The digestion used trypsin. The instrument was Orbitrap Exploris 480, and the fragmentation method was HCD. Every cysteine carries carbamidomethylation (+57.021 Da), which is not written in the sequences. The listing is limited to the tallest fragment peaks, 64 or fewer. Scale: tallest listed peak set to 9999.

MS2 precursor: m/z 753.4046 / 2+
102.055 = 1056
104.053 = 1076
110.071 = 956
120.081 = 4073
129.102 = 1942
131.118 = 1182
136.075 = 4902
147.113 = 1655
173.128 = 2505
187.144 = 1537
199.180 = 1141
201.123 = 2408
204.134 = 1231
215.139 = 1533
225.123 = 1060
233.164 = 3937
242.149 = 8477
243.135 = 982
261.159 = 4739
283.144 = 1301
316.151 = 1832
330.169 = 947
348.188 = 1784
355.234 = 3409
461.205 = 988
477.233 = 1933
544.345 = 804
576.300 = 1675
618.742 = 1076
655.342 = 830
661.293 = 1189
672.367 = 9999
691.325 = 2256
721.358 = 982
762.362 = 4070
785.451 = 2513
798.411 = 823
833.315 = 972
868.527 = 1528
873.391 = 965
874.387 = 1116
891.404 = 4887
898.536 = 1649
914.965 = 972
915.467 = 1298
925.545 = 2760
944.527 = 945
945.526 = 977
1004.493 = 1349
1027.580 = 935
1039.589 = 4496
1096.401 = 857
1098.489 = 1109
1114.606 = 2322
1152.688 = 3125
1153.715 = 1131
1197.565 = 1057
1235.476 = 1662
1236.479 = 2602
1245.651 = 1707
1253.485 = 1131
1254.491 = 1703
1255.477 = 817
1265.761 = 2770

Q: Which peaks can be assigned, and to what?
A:
147.113,y1
672.367,y6
785.451,y7
898.536,y8
1027.580,y9
1114.606,y10
261.159,b2
721.358,b6
1245.651,b11
129.102,y1-H2O
655.342,y6-NH3
233.164,a2
461.205,internal MSEL
102.055,Imm-E
104.053,Imm-M
120.081,Imm-F

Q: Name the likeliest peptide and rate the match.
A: LFMSELIPSNINK
Certainty: 99%
Looks chimeric with: YDTMHGQFDGTIEADVENSK, charge 3, m/z 752.99; its peaks: y3 348.188, y4 477.233, y5 576.300, y6 691.325, y7 762.362, y8 891.404, y9 1004.493, b11 1253.485